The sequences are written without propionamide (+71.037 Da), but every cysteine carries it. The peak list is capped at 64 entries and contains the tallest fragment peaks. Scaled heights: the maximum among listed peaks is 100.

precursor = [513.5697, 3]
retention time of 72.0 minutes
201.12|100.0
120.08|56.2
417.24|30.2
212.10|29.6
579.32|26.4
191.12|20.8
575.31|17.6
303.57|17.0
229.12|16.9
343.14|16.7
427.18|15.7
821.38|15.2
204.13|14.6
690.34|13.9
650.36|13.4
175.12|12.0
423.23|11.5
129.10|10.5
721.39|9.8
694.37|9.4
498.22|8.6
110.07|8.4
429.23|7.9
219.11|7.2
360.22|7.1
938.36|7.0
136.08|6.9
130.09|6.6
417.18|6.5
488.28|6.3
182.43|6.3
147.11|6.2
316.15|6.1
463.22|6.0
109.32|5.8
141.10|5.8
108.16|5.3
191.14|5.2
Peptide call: DIPNMFMDSAGGVGK
Probability correct: 99%
Molecular formula: C65H103N17O22S2 | Calculated monoisotopic mass: 1537.6905 Da | Mass error: -2.1 ppm | Intensity explained: 60% | Cleavages seen: 9 of 14 | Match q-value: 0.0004 | Stretches of unproven order: D1-I2, P3-F6, G12-V13
Peaks accounted for:
m/z 120.08: imm(F)
m/z 129.10: y1-H2O
m/z 130.09: y1-NH3
m/z 147.11: y1
m/z 201.12: a2
m/z 204.13: y2
m/z 212.10: PN internal
m/z 229.12: b2
m/z 343.14: PNM internal
m/z 360.22: y4
m/z 417.24: y5
m/z 488.28: y6
m/z 575.31: y7
m/z 690.34: y8
m/z 821.38: y9
Probably co-isolated: ANDTTFGLAAGVFTR, charge 3, m/z 514.26; its peaks: y1 175.12, y3 423.23, y5 579.32, y6 650.36, y7 721.39

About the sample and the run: The sample was obtained from Bos taurus. Recorded for this sample: strain: German Holstein; material: kidney cortex and medulla; medium: total mixed ration, 15% crude protein. Cleaved with trypsin. The data come from Q Exactive HF.